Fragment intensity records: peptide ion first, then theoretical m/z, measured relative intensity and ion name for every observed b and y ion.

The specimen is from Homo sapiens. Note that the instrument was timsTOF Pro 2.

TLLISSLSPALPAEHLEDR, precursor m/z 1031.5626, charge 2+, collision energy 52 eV
mz:290.146 ab:1.000 y2
mz:528.339 ab:0.958 b5
mz:966.464 ab:0.937 y8
mz:532.273 ab:0.732 y4
mz:815.487 ab:0.732 b8
mz:1247.638 ab:0.711 y11
mz:419.188 ab:0.669 y3
mz:669.331 ab:0.641 y5
mz:1079.548 ab:0.620 y9
mz:869.411 ab:0.613 y7
mz:1334.670 ab:0.613 y12
mz:728.455 ab:0.605 b7
mz:1621.818 ab:0.599 y15
mz:328.223 ab:0.542 b3
mz:1447.754 ab:0.465 y13
mz:615.371 ab:0.387 b6
mz:1150.585 ab:0.211 y10
mz:441.307 ab:0.197 b4

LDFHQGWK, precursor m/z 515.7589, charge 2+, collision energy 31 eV
mz:655.331 ab:1.000 y5
mz:518.272 ab:0.836 y4
mz:802.399 ab:0.490 y6
mz:698.326 ab:0.486 b6
mz:333.192 ab:0.461 y2
mz:641.304 ab:0.461 b5
mz:390.214 ab:0.447 y3
mz:513.246 ab:0.447 b4
mz:884.405 ab:0.389 b7
mz:917.426 ab:0.308 y7

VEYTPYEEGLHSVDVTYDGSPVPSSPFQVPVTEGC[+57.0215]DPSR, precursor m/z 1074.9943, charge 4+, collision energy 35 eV
mz:1117.494 ab:1.000 y10
mz:559.251 ab:0.881 y10 2+
mz:794.875 ab:0.540 y14 2+
mz:1028.494 ab:0.512 y19 2+
mz:608.785 ab:0.493 y11 2+
mz:493.229 ab:0.449 b4
mz:1121.495 ab:0.426 b20 2+
mz:820.325 ab:0.391 y7
mz:359.204 ab:0.375 y3
mz:672.814 ab:0.349 y12 2+
mz:634.261 ab:0.346 y5
mz:1072.010 ab:0.326 y20 2+
mz:1100.521 ab:0.288 y21 2+
mz:752.851 ab:0.258 b13 2+
mz:991.955 ab:0.249 b17 2+
mz:838.391 ab:0.246 y15 2+
mz:474.231 ab:0.244 y4
mz:1011.431 ab:0.240 b8
mz:691.283 ab:0.223 y6
mz:1541.204 ab:0.216 b28 2+
mz:1077.979 ab:0.202 b19 2+
mz:1049.468 ab:0.177 b18 2+
mz:1311.598 ab:0.167 b24 2+
mz:1219.555 ab:0.165 b22 2+
mz:1590.738 ab:0.163 b29 2+
mz:461.190 ab:0.158 y8 2+
mz:1216.563 ab:0.146 y11
mz:930.433 ab:0.140 y17 2+
mz:859.899 ab:0.133 b15 2+
mz:810.365 ab:0.109 b14 2+
mz:921.373 ab:0.098 y8
mz:1181.536 ab:0.091 b10
mz:1020.441 ab:0.070 y9
mz:1504.695 ab:0.042 b13
mz:910.423 ab:0.023 b16 2+

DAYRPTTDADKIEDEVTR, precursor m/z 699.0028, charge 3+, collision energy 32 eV
mz:748.347 ab:1.000 y6
mz:617.789 ab:0.735 b11 2+
mz:954.969 ab:0.563 y16 2+
mz:645.812 ab:0.537 y11 2+
mz:796.365 ab:0.485 b14 2+
mz:495.267 ab:0.451 y8 2+
mz:989.526 ab:0.437 y8
mz:795.386 ab:0.433 y14 2+
mz:504.278 ab:0.422 y4
mz:588.299 ab:0.399 y10 2+
mz:920.411 ab:0.373 b8
mz:1106.475 ab:0.362 b10
mz:805.384 ab:0.347 b7
mz:861.431 ab:0.332 y7
mz:674.331 ab:0.325 b12 2+
mz:506.236 ab:0.250 b4
mz:619.305 ab:0.239 y5
mz:704.336 ab:0.239 b6
mz:991.448 ab:0.041 b9

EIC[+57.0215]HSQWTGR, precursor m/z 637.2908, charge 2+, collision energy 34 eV
mz:734.358 ab:1.000 y6
mz:333.188 ab:0.869 y3
mz:871.417 ab:0.612 y7
mz:403.165 ab:0.508 b3
mz:519.267 ab:0.388 y4
mz:1031.448 ab:0.350 y8

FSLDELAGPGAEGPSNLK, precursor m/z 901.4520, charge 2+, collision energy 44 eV
mz:815.426 ab:1.000 y8
mz:1026.521 ab:0.964 y11
mz:374.240 ab:0.814 y3
mz:235.108 ab:0.778 b2
mz:930.457 ab:0.581 b9
mz:776.383 ab:0.539 b7
mz:969.500 ab:0.527 y10
mz:744.389 ab:0.305 y7
mz:1097.559 ab:0.138 y12

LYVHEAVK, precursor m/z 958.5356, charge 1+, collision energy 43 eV
mz:713.362 ab:1.000 b6
mz:682.388 ab:0.595 y6
mz:642.325 ab:0.550 b5
mz:583.320 ab:0.473 y5
mz:812.430 ab:0.389 b7

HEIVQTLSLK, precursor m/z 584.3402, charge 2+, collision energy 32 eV
mz:460.313 ab:1.000 y4
mz:347.229 ab:0.764 y3
mz:479.261 ab:0.726 b4
mz:821.452 ab:0.697 b7
mz:708.367 ab:0.606 b6
mz:380.193 ab:0.568 b3
mz:607.320 ab:0.560 b5
mz:689.419 ab:0.457 y6
mz:260.197 ab:0.394 y2
mz:901.572 ab:0.374 y8
mz:908.484 ab:0.374 b8
mz:267.109 ab:0.340 b2
mz:1030.614 ab:0.270 y9
mz:561.361 ab:0.266 y5
mz:788.488 ab:0.212 y7

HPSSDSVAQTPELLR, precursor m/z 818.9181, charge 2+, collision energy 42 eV
mz:927.526 ab:1.000 y8
mz:627.382 ab:0.820 y5
mz:909.406 ab:0.375 b9
mz:1315.685 ab:0.351 y12
mz:1228.653 ab:0.343 y11
mz:1010.454 ab:0.335 b10
mz:728.430 ab:0.323 y6
mz:856.489 ab:0.318 y7
mz:322.151 ab:0.290 b3
mz:1113.626 ab:0.273 y10
mz:710.310 ab:0.257 b7
mz:1026.594 ab:0.257 y9
mz:524.210 ab:0.249 b5
mz:1402.717 ab:0.139 y13
mz:781.348 ab:0.082 b8

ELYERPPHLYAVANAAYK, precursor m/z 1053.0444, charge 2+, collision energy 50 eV
mz:807.436 ab:1.000 y8
mz:788.394 ab:0.747 b6
mz:1369.690 ab:0.641 b11
mz:566.293 ab:0.577 y5
mz:1414.748 ab:0.553 y13
mz:535.240 ab:0.506 b4
mz:691.341 ab:0.506 b5
mz:381.213 ab:0.247 y3
mz:1022.505 ab:0.241 b8
mz:637.330 ab:0.182 y6

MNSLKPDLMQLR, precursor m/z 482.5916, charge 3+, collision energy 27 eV
mz:872.466 ab:1.000 y7
mz:436.737 ab:0.795 y7 2+
mz:775.413 ab:0.750 y6
mz:899.466 ab:0.621 b8
mz:1000.561 ab:0.614 y8
mz:416.262 ab:0.599 y3
mz:657.864 ab:0.515 y11 2+
mz:660.386 ab:0.364 y5

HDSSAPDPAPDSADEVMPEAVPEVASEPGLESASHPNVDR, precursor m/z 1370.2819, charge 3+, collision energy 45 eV
mz:710.274 ab:1.000 b7
mz:600.310 ab:0.933 y5
mz:503.257 ab:0.892 y4
mz:498.194 ab:0.867 b5
mz:1045.511 ab:0.850 y20 2+
mz:878.364 ab:0.825 b9
mz:995.977 ab:0.783 y19 2+
mz:1281.618 ab:0.633 y12

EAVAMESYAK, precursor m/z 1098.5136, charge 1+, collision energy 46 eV
mz:371.193 ab:1.000 b4
mz:881.371 ab:0.866 b8
mz:718.308 ab:0.786 b7
mz:799.365 ab:0.768 y7
mz:898.434 ab:0.750 y8
mz:728.328 ab:0.741 y6